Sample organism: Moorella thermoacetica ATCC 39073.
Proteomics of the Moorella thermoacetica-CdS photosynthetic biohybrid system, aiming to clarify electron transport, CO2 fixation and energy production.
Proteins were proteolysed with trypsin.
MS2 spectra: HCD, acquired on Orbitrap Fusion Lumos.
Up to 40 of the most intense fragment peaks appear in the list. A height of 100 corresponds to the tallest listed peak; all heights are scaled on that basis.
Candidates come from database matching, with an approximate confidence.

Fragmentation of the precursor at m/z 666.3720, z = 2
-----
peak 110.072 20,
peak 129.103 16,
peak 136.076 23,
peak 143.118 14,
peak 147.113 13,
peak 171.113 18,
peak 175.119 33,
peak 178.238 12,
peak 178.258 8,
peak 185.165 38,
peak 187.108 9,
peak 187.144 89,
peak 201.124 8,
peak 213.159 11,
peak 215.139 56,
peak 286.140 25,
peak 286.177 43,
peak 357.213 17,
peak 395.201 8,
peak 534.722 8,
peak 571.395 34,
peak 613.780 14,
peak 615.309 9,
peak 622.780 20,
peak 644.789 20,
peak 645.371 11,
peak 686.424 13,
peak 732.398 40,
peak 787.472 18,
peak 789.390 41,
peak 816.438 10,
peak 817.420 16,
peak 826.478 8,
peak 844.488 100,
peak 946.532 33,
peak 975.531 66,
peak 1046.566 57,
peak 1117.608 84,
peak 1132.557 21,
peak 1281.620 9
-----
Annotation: y1 +R at 175.12; y5 at 571.40; y6 +D at 686.42; y7 +T at 787.47; y8 +G at 844.49; y9 +M at 975.53; y10 +A at 1046.57; y11 +A at 1117.61; b2 +TL at 215.14; b3 +A at 286.18; b4 +A at 357.21; y8-H2O at 826.48; a2 at 187.14; int(AV-CO) at 143.12; int(AV) at 171.11; int(VI-CO) at 185.17; int(VI) at 213.16; int(DAV) at 286.14
Leading candidate: TLAAMGTDAVIIR (almost certain)
PTMs: none; Elemental formula: C57H102N16O18S; Calculated mass: 1330.7279 Da; Bonds covered: 8 of 12; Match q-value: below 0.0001; From protein: Aspartate carbamoyltransferase catalytic subunit (pyrB, Q2RK43); Species: Moorella thermoacetica; Measured neutral mass: 1330.729 Da